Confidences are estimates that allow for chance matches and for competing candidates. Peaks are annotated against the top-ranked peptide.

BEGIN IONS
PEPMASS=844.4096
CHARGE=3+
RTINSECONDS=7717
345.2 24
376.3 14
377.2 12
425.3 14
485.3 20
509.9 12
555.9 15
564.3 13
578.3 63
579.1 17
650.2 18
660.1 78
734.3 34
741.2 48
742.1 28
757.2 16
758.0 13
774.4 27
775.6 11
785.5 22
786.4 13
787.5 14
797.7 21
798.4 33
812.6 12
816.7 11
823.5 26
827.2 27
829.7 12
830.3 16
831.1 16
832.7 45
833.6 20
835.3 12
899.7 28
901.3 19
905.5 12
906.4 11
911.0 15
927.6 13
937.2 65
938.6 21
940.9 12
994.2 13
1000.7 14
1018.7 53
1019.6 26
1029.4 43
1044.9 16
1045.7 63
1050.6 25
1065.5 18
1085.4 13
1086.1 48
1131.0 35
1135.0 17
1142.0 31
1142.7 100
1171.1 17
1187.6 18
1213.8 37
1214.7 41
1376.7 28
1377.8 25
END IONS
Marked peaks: 774.4 (y6), 1050.6 (y8), 1213.8 (y9), 1376.7 (y10), 899.7 (y14++), 734.3 (b5), 905.5 (b7), 1018.7 (b8), 578.3 (b9++), 741.2 (b11++), 1029.4 (b15++), 927.6 (b14-H2O++), 660.1 (b10++ or y5), 775.6 (y6 isotope), 1019.6 (b8 isotope), 1377.8 (y10 isotope)
ID: (tmt)-FGQGDGNLHYYLYNWAMPR
Confidence: high, 99%
Monoisotopic mass: 2530.2055 Da | Cleavages seen: 8 of 18 | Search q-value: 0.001 | Protein's organism: Paratrimastix pyriformis

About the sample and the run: Taxonomy: Paratrimastix pyriformis. The sample: material: cells; tmt channels: differential centrifugation subcellular fractions (LOPIT). Digested with trypsin. Instrument: Orbitrap Fusion (fragmentation by CID). Low-resolution MS/MS; allow 0.5 m/z on fragment masses.